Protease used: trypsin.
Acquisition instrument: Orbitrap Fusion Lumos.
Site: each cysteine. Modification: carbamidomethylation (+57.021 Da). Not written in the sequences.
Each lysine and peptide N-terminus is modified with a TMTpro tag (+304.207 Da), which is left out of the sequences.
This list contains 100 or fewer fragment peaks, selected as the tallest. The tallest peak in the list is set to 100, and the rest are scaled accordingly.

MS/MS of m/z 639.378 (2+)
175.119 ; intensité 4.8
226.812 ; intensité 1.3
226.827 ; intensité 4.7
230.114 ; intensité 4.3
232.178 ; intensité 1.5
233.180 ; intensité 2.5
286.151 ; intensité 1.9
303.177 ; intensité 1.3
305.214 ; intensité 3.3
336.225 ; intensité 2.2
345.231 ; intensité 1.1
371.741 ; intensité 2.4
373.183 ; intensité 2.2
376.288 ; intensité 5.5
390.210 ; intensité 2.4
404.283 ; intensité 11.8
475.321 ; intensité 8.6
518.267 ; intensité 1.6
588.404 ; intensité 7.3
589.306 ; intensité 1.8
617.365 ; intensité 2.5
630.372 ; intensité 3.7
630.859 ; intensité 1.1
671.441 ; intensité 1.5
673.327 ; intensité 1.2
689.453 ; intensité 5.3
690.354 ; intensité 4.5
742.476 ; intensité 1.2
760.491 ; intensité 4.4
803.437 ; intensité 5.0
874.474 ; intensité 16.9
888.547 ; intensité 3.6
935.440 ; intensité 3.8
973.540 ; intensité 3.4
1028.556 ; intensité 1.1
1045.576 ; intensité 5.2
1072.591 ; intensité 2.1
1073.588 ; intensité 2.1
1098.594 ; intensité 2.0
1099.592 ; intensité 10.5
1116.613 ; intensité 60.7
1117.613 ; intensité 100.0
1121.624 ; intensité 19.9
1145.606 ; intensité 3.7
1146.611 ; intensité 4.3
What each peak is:
ion	m/z
y1 +R	175.119
y3 +GA	303.177
y4 +S	390.210
y5 +Q	518.267
y6 +A	589.306
y7 +T	690.354
y8 +I	803.437
y9 +A	874.474
b1 +V	404.283
b2 +A	475.321
b3 +I	588.404
b4 +T	689.453
b5 +A	760.491
b6 +Q	888.547
y3-NH3	286.151
y4-NH3	373.183
y7-NH3	673.327
b4-H2O	671.441
b5-H2O	742.476
a1	376.288
precursor-H2O²⁺	630.372
precursor-NH3²⁺	630.859
cleaved tag	305.214
Candidates:
1. VAITAQSGAR - 99%
Modifications: only the fixed ones
Molecular formula: C48[13C]7H97N15[15N]2O17
Theoretical neutral mass: 1276.7424 Da
Intensity explained: 29%
Bonds covered: 8 of 9
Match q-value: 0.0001
Measured neutral mass: 1276.741 Da